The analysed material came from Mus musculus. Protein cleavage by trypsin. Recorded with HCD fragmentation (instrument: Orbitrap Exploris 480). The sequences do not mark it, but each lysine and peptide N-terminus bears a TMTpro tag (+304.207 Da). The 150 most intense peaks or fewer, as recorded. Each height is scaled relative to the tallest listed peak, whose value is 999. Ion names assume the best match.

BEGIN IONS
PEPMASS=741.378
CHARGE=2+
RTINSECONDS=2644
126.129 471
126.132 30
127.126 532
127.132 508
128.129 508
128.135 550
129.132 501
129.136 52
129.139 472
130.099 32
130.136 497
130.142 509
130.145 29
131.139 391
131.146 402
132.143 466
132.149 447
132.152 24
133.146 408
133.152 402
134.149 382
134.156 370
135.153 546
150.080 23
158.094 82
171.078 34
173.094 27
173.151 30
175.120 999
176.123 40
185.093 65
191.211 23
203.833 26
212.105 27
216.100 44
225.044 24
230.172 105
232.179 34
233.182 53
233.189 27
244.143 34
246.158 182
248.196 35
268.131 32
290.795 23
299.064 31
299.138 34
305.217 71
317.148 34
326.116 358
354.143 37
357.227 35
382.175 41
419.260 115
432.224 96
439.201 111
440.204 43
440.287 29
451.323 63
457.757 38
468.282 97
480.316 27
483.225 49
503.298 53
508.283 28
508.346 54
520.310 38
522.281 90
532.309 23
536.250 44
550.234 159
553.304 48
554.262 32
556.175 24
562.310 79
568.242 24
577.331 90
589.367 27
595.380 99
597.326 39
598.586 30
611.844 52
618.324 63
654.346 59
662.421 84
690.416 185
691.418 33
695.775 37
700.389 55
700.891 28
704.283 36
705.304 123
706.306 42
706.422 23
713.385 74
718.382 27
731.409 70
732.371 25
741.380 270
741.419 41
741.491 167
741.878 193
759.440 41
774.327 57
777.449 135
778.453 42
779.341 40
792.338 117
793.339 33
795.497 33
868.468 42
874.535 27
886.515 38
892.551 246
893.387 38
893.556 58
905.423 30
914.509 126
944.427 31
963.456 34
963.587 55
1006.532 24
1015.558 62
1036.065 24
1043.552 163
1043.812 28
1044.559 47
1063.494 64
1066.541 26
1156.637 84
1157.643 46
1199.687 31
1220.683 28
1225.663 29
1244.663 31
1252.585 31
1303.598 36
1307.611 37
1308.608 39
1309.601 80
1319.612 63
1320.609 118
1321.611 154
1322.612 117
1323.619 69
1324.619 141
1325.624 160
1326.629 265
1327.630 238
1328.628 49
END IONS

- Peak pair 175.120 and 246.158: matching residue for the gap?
  Gap 71.038: alanine (A), residue mass 71.037.

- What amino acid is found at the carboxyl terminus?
  That is arginine (R).

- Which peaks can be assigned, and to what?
  y1 +R	175.12
y2 +A	246.16
y4 +GE	432.22
y7 +SME	779.34
y8 +N	893.39
y10 +GL	1063.49
b1 +N	419.26
b3 +GL	589.37
y1-NH3	158.09
precursor-H2O²⁺	732.37
precursor²⁺	741.38
cleaved tag	305.22
tag reporter	126.13
tag reporter	126.13
tag reporter	127.13
tag reporter	127.13
tag reporter	128.13
tag reporter	128.14
tag reporter	129.13
tag reporter	129.14
tag reporter	129.14
tag reporter	130.14
tag reporter	130.14
tag reporter	130.15
tag reporter	131.14
tag reporter	131.15
tag reporter	132.14
tag reporter	132.15
tag reporter	132.15
tag reporter	133.15
tag reporter	133.15
tag reporter	134.15
tag reporter	134.16
tag reporter	135.15
y1 M+1	176.12
precursor²⁺ M+1	741.88

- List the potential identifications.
  NGLNSMEGEAR
Chance of being right: 0.98
Competing matches: none in contention

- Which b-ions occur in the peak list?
  b1 and b3.

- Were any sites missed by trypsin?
  None.

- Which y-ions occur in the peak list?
  y1, y2, y4, y7, y8 and y10.